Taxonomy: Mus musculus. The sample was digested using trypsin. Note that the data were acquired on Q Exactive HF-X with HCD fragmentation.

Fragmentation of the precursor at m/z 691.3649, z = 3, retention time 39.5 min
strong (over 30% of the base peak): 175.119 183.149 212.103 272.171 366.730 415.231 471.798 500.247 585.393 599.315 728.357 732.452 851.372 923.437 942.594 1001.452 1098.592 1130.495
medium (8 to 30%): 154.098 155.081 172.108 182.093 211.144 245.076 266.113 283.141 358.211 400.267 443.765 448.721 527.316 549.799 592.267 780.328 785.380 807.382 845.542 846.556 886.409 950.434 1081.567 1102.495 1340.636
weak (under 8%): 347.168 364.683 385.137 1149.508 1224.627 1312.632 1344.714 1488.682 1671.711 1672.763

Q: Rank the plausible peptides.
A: RDLDVEGTDEPIFGKKPR
Posterior probability: 99%
Not ruled out: none

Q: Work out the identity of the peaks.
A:
175.12  y(1)
183.15  internal-PI-CO
211.14  internal-PI
245.08  internal-DE
272.17  y(2)
358.21  internal-PIF
364.68  b(6)²⁺
366.73  y(6)²⁺
400.27  y(3)
471.80  y(8)²⁺
500.25  b(4)
527.32  y(9)-H2O²⁺
599.32  b(5)
728.36  b(6)
732.45  y(6)
785.38  b(7)
845.54  y(7)
942.59  y(8)
1001.45  b(9)
1102.50  a(10)
1130.50  b(10)
1312.63  a(12)
1340.64  b(12)

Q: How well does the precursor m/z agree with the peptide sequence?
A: The theoretical m/z is 691.3639, which gives an error of +1.5 ppm.

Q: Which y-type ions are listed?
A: y1, y2, y3, y6, y7 and y8.

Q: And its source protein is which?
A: Exosome RNA helicase MTR4 (Mtrex, Q9CZU3), residues 62 to 79 (shared; other genes: 1).